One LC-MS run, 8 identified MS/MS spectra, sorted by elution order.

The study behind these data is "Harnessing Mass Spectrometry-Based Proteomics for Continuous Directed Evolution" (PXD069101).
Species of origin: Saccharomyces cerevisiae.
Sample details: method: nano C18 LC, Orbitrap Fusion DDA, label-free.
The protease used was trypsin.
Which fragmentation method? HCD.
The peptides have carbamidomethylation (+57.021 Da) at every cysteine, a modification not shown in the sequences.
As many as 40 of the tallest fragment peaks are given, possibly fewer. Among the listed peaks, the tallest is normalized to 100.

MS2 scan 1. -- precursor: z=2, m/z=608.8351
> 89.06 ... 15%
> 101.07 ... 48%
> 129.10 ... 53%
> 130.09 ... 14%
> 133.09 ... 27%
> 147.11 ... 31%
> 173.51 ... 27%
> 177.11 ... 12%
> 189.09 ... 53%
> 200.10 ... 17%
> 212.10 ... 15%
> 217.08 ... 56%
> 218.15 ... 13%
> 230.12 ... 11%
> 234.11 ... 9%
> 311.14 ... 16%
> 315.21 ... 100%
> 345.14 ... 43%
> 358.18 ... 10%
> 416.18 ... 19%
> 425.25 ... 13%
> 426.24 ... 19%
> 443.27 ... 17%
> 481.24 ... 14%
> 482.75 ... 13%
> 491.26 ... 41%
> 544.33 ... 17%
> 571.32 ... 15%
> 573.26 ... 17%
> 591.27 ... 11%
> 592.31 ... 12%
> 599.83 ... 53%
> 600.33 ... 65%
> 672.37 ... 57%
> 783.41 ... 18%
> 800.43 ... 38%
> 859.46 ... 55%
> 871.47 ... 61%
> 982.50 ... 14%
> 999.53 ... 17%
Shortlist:
- QTKPAAATTAEK 0.90
Annotated peaks: {"a1+": 101.07, "y1-H2O+": 129.10, "y1-NH3+": 130.09, "y1+": 147.11, "b2-H2O+": 212.10, "b2+": 230.12, "p-H2O++": 599.83, "p-NH3++": 600.33, "y9+": 859.46}

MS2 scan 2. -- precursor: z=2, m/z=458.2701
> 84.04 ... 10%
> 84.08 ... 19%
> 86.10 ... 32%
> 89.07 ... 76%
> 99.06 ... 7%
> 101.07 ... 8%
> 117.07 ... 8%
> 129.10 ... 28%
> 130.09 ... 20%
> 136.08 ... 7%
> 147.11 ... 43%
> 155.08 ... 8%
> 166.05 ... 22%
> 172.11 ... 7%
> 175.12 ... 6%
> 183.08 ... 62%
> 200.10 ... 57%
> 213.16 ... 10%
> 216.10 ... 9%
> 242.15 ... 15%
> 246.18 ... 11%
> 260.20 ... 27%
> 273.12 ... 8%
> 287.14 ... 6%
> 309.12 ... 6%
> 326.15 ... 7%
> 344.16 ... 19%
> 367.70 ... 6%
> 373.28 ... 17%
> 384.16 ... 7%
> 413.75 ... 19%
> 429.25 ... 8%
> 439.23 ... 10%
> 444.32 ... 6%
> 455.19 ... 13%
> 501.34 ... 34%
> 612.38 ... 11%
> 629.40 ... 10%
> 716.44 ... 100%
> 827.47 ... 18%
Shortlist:
- AQSQGALLK 0.99
Annotated peaks: {"Q-NH3 immonium": 84.04, "K-NH3 immonium": 84.08, "L/I immonium": 86.10, "Q immonium": 101.07, "y1-H2O+": 129.10, "y1-NH3+": 130.09, "y1+": 147.11, "a2+": 172.11, "b2-NH3+": 183.08, "b2+": 200.10, "int. QS": 216.10, "int. GAL": 242.15, "y2+": 260.20, "int. SQG": 273.12, "b3+": 287.14, "int. QSQ-H2O": 326.15, "int. QSQ": 344.16, "y3+": 373.28, "y8-H2O++": 413.75, "y4+": 444.32, "b5-NH3+": 455.19, "y5+": 501.34, "y6-NH3+": 612.38, "y6+": 629.40, "y7+": 716.44, "y8-NH3+": 827.47}

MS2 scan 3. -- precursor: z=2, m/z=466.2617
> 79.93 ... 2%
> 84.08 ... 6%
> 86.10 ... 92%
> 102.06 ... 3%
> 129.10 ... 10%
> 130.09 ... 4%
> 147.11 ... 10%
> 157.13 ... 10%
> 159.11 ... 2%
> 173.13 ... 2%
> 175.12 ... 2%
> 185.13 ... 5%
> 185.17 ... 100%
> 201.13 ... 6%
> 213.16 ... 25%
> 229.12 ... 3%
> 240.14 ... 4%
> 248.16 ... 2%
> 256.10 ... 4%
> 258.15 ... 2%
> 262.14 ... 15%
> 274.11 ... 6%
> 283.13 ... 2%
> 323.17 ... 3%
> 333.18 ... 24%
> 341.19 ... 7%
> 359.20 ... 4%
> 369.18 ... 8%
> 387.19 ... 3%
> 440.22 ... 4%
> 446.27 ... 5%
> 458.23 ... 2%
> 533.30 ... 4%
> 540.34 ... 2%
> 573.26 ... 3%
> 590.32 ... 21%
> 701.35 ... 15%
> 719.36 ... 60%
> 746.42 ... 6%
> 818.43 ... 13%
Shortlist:
- LVEGSIADK 0.99
Annotated peaks: {"K-NH3 immonium": 84.08, "L/I immonium": 86.10, "E immonium": 102.06, "y1-H2O+": 129.10, "y1-NH3+": 130.09, "y1+": 147.11, "int. IA-CO": 157.13, "int. SI-CO": 173.13, "int. IA": 185.13, "a2+": 185.17, "int. SI": 201.13, "b2+": 213.16, "int. VE": 229.12, "int. EGS-H2O": 256.10, "y5-H2O++": 258.15, "y2+": 262.14, "int. EGS": 274.11, "y3+": 333.18, "int. EGSI": 387.19, "y4+": 446.27, "y5+": 533.30, "y6+": 590.32, "y7-H2O+": 701.35, "y7+": 719.36, "y8+": 818.43}

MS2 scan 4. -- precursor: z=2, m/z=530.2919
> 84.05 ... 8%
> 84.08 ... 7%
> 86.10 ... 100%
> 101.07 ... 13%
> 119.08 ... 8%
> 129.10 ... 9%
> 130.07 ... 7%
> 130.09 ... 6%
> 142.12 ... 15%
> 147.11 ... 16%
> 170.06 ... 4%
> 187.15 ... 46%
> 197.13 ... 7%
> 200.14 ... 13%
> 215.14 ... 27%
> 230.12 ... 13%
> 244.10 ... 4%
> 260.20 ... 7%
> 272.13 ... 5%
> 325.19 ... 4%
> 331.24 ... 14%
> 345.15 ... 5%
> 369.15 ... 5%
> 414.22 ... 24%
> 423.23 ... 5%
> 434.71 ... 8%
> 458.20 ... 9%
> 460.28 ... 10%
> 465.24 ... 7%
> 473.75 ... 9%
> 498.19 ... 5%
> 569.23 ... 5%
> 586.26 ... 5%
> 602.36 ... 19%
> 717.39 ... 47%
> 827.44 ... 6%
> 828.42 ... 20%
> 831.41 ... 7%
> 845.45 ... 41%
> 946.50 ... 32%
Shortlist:
- ITQDAAEAIK 0.99
Annotated peaks: {"E-H2O immonium": 84.05, "K-NH3 immonium": 84.08, "L/I immonium": 86.10, "Q immonium": 101.07, "y1-H2O+": 129.10, "y1-NH3+": 130.09, "y1+": 147.11, "a2+": 187.15, "b2-H2O+": 197.13, "b2+": 215.14, "int. TQ": 230.12, "int. QD": 244.10, "y2+": 260.20, "int. AAE": 272.13, "b3-H2O+": 325.19, "y3+": 331.24, "int. TQD": 345.15, "y8-H2O++": 414.22, "y8++": 423.23, "y4+": 460.28, "y9-NH3++": 465.24, "y9++": 473.75, "y6+": 602.36, "y7+": 717.39, "y8-H2O+": 827.44, "y8-NH3+": 828.42, "y8+": 845.45, "y9+": 946.50}

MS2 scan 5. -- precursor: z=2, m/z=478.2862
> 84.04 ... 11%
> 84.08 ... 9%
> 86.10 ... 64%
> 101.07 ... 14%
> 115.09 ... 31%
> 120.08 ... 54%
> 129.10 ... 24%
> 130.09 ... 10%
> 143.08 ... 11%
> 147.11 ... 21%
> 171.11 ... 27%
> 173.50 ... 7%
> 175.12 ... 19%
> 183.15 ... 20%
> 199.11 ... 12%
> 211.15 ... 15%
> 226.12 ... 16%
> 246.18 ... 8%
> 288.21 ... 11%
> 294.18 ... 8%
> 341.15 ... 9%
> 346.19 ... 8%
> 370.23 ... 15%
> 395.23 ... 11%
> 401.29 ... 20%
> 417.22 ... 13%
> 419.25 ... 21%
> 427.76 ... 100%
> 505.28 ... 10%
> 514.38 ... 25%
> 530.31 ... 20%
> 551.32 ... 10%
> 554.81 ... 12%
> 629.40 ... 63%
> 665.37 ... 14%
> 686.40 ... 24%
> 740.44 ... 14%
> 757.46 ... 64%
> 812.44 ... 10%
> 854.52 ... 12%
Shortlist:
- TPQDILLR 0.99
Annotated peaks: {"Q-NH3 immonium": 84.04, "L/I immonium": 86.10, "Q immonium": 101.07, "a2+": 171.11, "y1+": 175.12, "b2+": 199.11, "int. PQ": 226.12, "y2+": 288.21, "int. PQD": 341.15, "y6-H2O++": 370.23, "y3+": 401.29, "y7-NH3++": 419.25, "y7++": 427.76, "y4+": 514.38, "y5+": 629.40, "y6-NH3+": 740.44, "y6+": 757.46, "y7+": 854.52}

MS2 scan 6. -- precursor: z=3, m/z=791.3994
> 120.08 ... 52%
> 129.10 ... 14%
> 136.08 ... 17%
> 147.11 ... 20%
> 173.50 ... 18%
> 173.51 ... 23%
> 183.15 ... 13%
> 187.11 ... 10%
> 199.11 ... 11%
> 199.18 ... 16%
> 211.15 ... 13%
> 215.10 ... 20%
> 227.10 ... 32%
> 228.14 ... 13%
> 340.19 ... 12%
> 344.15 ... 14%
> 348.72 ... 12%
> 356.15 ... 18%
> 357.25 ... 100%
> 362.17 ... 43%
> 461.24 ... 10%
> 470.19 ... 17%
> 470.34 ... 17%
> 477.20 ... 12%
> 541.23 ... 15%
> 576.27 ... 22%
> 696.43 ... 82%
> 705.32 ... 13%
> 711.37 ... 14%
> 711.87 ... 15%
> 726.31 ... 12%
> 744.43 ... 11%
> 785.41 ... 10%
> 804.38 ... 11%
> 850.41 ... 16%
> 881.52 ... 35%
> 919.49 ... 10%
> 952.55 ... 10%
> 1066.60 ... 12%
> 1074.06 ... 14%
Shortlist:
- VDFVDVEFPEENAGQPEIPLK 0.99
Annotated peaks: {"F immonium": 120.08, "y1-H2O+": 129.10, "y1+": 147.11, "int. IP-CO": 183.15, "a2+": 187.11, "int. PE-CO": 199.11, "int. IP": 211.15, "b2+": 215.10, "int. PE": 227.10, "int. PEI": 340.19, "int. DVE": 344.15, "y6++": 348.72, "int. PEE": 356.15, "y3+": 357.25, "b3+": 362.17, "b4+": 461.24, "int. PEEN": 470.19, "y4+": 470.34, "int. DFVD": 477.20, "int. PEENA": 541.23, "b5+": 576.27, "y6+": 696.43, "y13++": 711.37, "y13++ isotope": 711.87, "b7+": 804.38, "y8+": 881.52, "y9+": 952.55, "y10+": 1066.60}

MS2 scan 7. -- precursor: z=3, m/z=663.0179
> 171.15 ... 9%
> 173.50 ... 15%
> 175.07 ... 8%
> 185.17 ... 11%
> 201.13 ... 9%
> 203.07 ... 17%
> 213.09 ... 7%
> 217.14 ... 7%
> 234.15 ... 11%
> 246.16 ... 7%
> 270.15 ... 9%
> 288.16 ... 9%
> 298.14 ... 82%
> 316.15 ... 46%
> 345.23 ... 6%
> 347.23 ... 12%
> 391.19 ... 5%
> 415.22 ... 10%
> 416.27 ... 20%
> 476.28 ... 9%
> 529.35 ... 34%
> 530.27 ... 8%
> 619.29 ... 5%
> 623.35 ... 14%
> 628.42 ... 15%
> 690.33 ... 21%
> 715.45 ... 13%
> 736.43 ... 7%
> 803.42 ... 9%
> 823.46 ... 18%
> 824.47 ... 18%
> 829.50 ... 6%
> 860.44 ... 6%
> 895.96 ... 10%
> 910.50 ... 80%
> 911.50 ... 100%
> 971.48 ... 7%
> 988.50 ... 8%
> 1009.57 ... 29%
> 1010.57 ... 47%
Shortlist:
- [Acetyl]-STPFGLDLGNNNSVLAVAR 0.90
Annotated peaks: {"b2-H2O+": 213.09, "y2+": 246.16, "y3+": 345.23, "y4+": 416.27, "y5+": 529.35, "y6+": 628.42, "y7+": 715.45, "y8+": 829.50}

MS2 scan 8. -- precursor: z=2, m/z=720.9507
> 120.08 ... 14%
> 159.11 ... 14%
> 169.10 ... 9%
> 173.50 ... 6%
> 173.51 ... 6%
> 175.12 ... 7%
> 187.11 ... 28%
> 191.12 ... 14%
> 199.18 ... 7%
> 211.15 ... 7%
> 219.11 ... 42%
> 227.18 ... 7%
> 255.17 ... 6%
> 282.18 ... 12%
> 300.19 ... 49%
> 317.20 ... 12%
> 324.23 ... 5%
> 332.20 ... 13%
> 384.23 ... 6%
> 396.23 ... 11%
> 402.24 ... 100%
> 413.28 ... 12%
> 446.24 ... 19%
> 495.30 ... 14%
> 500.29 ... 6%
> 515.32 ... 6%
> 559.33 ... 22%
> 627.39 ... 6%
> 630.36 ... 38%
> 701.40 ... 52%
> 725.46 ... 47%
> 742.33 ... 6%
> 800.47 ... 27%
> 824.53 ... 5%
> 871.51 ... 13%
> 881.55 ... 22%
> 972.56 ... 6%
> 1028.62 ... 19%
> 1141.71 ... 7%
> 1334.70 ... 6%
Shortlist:
- SVILFGVPLIPGTK 0.99
Annotated peaks: {"F immonium": 120.08, "a2+": 159.11, "b2-H2O+": 169.10, "b2+": 187.11, "int. IL-CO": 199.18, "int. PL": 211.15, "int. IL": 227.18, "b3-H2O+": 282.18, "b3+": 300.19, "int. PLI": 324.23, "y4-H2O+": 384.23, "y4+": 402.24, "b4+": 413.28, "y5+": 515.32, "y7+": 725.46, "y8+": 824.53, "y9+": 881.55, "y10+": 1028.62, "y11+": 1141.71}